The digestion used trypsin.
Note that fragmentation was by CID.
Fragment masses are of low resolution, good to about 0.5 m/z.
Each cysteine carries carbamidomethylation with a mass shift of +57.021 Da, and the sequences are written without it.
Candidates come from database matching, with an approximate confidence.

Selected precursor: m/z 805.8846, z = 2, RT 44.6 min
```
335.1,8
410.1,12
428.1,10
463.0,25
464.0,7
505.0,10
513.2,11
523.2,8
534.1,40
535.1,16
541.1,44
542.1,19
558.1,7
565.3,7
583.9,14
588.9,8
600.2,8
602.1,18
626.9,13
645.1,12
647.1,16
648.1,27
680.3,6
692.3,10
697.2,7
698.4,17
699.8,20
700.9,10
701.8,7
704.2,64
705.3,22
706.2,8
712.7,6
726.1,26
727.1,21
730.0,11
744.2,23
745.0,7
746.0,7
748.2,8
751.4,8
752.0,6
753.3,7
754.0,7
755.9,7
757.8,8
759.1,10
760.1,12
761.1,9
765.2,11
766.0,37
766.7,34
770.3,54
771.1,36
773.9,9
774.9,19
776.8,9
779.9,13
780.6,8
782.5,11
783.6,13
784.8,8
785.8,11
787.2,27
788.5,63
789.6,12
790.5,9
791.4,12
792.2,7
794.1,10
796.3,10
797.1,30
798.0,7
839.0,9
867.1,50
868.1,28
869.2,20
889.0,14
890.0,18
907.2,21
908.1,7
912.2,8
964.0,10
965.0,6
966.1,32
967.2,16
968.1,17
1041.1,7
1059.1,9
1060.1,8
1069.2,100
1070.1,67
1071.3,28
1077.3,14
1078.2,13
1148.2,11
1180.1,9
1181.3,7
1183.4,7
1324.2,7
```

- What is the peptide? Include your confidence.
    ASGAGSDVVYGLAQCR	99%

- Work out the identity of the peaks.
  y2 = 335.1 | y3 = 463.0 | y4 = 534.1 | y5 = 647.1 | y6 = 704.2 | y7 = 867.1 | y8 = 966.1 | y13(2+) = 698.4 | y15(2+) = 770.3 | b8 = 645.1 | b9 = 744.2 | b10 = 907.2 | b12 = 1077.3 | b13 = 1148.2 | b9-H2O = 726.1 | precursor-H2O(2+) = 797.1 | y3+i = 464.0 | y4+i = 535.1 | y6+i = 705.3 | b9+i = 745.0 | y7+i = 868.1 | b10+i = 908.1 | y8+i = 967.2

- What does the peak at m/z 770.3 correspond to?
  m/z 770.3 represents y15(2+), namely the last 15 residues (SGAGSDVVYGLAQCR), charge 2+.

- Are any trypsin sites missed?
  No, none.